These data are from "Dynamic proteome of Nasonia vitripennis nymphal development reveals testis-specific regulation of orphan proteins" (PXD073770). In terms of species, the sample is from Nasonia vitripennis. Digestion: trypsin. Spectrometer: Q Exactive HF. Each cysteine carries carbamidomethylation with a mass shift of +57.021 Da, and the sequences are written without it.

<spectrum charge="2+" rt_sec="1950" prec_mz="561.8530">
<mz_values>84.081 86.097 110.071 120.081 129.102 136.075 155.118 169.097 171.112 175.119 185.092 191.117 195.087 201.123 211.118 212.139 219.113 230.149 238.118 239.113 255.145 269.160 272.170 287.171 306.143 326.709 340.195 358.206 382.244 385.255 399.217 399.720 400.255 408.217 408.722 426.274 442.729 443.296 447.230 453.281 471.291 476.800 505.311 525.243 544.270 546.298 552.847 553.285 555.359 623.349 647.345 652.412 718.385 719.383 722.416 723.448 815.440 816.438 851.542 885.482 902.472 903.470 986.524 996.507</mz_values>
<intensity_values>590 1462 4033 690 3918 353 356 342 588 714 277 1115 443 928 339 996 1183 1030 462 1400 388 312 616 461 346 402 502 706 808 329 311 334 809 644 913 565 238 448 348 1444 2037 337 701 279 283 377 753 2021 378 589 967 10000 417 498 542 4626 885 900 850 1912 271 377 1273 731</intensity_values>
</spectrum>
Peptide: IGTKAPGIIPR
Match confidence: secure, 99%
Alternatives: n/a
Mass error: -0.6 ppm
Cleavages seen: 8 of 10
Protein match: ATP synthase subunit alpha (100118763, A0A7M6UW39)
Location: 165-175
Residues whose order the peaks leave open: T3-K4, G7-I8
Assigned peaks: y6 at 652.412; y7 at 723.448; b5 at 471.291; imm(L/I) at 86.097; b5-H2O at 453.281; TK internal at 230.149; TK-H2O internal at 212.139; b9 at 851.542; b4 at 400.255; b4-H2O at 382.244; p-H2O^2+ at 552.847; y1 at 175.119; GTKA internal at 358.206; y10^2+ at 505.311; y2 at 272.170; imm(K-NH3) at 84.081; b2 at 171.112; b9^2+ at 426.274; GTK internal at 287.171; a5 at 443.296; y6^2+ at 326.709; y2-NH3 at 255.145; y5 at 555.359; AP internal at 169.097; y9^2+ at 476.800; y3 at 385.255; GTK-H2O internal at 269.160
Probable second peptide in the scan: AFSPATVNTGR/2 at m/z 560.79, with b2 at 219.113; b3 at 306.143; y4 at 447.230; y5 at 546.298; y6 at 647.345; y7 at 718.385; y8 at 815.440; y9 at 902.472